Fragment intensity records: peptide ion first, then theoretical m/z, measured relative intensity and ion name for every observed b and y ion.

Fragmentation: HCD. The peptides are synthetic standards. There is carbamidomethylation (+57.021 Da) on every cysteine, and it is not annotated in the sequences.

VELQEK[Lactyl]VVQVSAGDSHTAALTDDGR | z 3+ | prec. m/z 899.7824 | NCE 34
1572.725(247) [y(16)]
1473.656(471) [y(15)]
1386.624(104) [y(14)]
1315.587(243) [y(13)]
1258.566(147) [y(12)]
1233.603(81) [b(23) 2+]
1178.572(78) [y(22) 2+]
1143.539(308) [y(11)]
1056.507(194) [y(10)]
997.556(68) [b(8)]
949.964(136) [y(19) 2+]
919.448(348) [y(9)]
900.430(999) [y(18) 2+]
898.488(69) [b(7)]
850.895(226) [y(17) 2+]
818.400(311) [y(8)]
799.420(198) [b(6)]
786.866(210) [y(16) 2+]
747.363(197) [y(7)]
737.332(345) [y(15) 2+]
676.326(181) [y(6)]
658.297(65) [y(13) 2+]
599.304(135) [b(5)]
572.273(109) [y(11) 2+]
563.242(206) [y(5)]
528.757(56) [y(10) 2+]
462.194(89) [y(4)]
400.213(112) [b(6) 2+]
347.167(292) [y(3)]
342.202(218) [b(3)]
232.140(676) [y(2)]
229.118(837) [b(2)]
175.119(429) [y(1)]

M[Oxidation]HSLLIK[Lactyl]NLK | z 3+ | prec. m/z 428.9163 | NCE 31
800.524(24) [y(6)]
711.386(88) [b(6)]
687.440(502) [y(5)]
598.302(434) [b(5)]
574.356(999) [y(4)]
569.818(34) [b(9) 2+]
485.218(363) [b(4)]
456.255(21) [b(7) 2+]
400.766(51) [y(6) 2+]
374.240(426) [y(3)]
372.134(173) [b(3)]
356.197(25) [b(6) 2+]
344.224(264) [y(5) 2+]
287.682(6) [y(4) 2+]
285.102(246) [b(2)]
260.197(181) [y(2)]
243.112(3) [b(4) 2+]
147.113(599) [y(1)]

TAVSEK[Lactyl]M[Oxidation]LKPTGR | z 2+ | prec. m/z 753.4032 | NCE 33
1333.714(42) [y(11)]
1234.646(208) [y(10)]
1147.614(79) [y(9)]
1018.571(113) [y(8)]
835.387(31) [b(7)]
818.455(120) [y(7)]
688.351(54) [b(6)]
671.420(141) [y(6)]
667.361(147) [y(11) 2+]
617.827(159) [y(10) 2+]
574.311(31) [y(9) 2+]
558.336(221) [y(5)]
509.789(50) [y(8) 2+]
430.241(999) [y(4)]
359.193(36) [b(4)]
333.188(37) [y(3)]
272.160(84) [b(3)]
232.140(43) [y(2)]
175.119(116) [y(1)]
173.092(392) [b(2)]

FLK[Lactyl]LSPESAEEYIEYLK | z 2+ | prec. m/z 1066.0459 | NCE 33
1870.932(15) [y(15)]
1670.816(115) [y(14)]
1557.732(295) [y(13)]
1470.700(492) [y(12)]
1373.647(22) [y(11)]
1244.604(105) [y(10)]
1157.573(55) [y(9)]
1086.535(58) [y(8)]
1045.556(9) [b(9)]
957.493(77) [y(7)]
828.450(100) [y(6)]
735.854(16) [y(12) 2+]
665.387(95) [y(5)]
661.392(33) [b(5)]
574.360(51) [b(4)]
552.303(138) [y(4)]
461.276(999) [b(3)]
423.260(84) [y(3)]
261.160(164) [b(2)]
260.197(71) [y(2)]
147.113(63) [y(1)]

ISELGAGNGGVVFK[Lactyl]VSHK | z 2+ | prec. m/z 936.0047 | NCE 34
1428.759(979) [y(14)]
1371.738(323) [y(13)]
1300.701(999) [y(12)]
1243.679(306) [y(11)]
1129.636(720) [y(10)]
1072.615(221) [y(9)]
1015.594(176) [y(8)]
916.525(728) [y(7)]
817.457(699) [y(6)]
714.883(140) [y(14) 2+]
670.388(338) [y(5)]
470.272(304) [y(4)]
371.204(680) [y(3)]
330.166(763) [b(3)]
284.172(126) [y(2)]
201.123(237) [b(2)]
147.113(211) [y(1)]

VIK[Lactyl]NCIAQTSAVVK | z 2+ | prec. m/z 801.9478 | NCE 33
916.546(420) [y(9)]
803.462(999) [y(8)]
732.425(307) [y(7)]
604.366(320) [y(6)]
538.792(13) [y(10) 2+]
527.319(91) [b(4)]
503.319(219) [y(5)]
416.287(115) [y(4)]
413.276(443) [b(3)]
345.250(159) [y(3)]
246.181(250) [y(2)]
213.160(156) [b(2)]
147.113(177) [y(1)]

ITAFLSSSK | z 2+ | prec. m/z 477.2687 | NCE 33
840.446(797) [y(8)]
739.398(999) [y(7)]
668.361(560) [y(6)]
521.293(455) [y(5)]
433.245(84) [b(4)]
408.209(656) [y(4)]
321.177(301) [y(3)]
234.145(269) [y(2)]
215.139(331) [b(2)]
147.113(357) [y(1)]